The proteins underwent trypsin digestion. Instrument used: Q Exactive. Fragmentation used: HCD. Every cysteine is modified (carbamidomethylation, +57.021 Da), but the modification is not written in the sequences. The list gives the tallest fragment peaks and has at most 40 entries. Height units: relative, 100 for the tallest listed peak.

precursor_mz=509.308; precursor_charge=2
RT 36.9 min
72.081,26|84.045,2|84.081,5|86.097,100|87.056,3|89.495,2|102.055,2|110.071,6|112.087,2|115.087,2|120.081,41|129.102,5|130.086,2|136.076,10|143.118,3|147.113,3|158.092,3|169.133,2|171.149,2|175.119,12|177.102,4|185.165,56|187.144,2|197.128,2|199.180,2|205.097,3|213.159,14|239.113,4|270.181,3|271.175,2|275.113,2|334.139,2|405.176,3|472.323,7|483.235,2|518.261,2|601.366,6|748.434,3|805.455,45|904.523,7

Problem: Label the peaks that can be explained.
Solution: y1 +R 175.119; y4 +ALL 472.323; y5 +E 601.366; y6 +F 748.434; y7 +G 805.455; y8 +V 904.523; b2 +IV 213.159; b3 +G 270.181; y1-NH3 158.092; y2-NH3 271.175; a2 185.165; internal-GF-CO 177.102; internal-GF 205.097; internal-GFE 334.139; internal-GFEA 405.176; Imm-V 72.081; Imm-E-H2O 84.045; Imm-L/I 86.097; Imm-E 102.055; Imm-R-NH3 112.087; Imm-F 120.081

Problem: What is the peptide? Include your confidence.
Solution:
- IVGFEALLR [almost certain]

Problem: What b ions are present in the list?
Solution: b2 and b3.